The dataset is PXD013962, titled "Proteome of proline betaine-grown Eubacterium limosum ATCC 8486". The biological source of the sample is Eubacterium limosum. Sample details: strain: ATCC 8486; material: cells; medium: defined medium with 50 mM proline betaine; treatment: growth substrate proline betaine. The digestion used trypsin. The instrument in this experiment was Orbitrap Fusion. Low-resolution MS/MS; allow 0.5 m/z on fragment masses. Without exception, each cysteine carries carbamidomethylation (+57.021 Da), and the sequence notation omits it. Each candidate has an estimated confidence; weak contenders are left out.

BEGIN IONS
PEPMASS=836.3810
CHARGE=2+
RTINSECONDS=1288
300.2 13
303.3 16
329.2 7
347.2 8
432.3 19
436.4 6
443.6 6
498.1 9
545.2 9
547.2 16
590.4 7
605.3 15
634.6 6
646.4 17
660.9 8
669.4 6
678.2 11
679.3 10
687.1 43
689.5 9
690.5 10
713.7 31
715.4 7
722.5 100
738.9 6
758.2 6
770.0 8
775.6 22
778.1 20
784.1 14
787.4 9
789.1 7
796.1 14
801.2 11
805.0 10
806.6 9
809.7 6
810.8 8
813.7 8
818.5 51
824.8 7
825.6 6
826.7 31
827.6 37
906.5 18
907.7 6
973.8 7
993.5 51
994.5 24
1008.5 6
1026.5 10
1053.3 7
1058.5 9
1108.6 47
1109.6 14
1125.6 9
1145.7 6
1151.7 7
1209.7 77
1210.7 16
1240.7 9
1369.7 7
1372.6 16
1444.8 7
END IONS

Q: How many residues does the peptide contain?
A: 14 residues long.

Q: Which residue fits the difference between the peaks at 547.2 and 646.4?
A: Taking the difference yields 99.2, in agreement with valine (V), residue mass 99.1.

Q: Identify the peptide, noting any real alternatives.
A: VEAYTDSMEVDEKR
Probability correct: 0.99

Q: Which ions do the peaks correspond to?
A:
mz,ion
303.3,y2
432.3,y3
547.2,y4
646.4,y5
775.6,y6
906.5,y7
993.5,y8
1108.6,y9
1209.7,y10
605.3,y10^2
1372.6,y11
687.1,y11^2
722.5,y12^2
300.2,b3
1026.5,b9
1125.6,b10
1240.7,b11
1369.7,b12
778.1,y13-18^2
1008.5,b9-18
827.6,p-18^2
907.7,y7 iso1
994.5,y8 iso1
1109.6,y9 iso1
1210.7,y10 iso1

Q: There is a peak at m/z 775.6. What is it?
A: The peak at m/z 775.6 is y6: the last 6 residues (EVDEKR), charge 1+.

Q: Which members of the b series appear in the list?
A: b3, b9, b10, b11 and b12.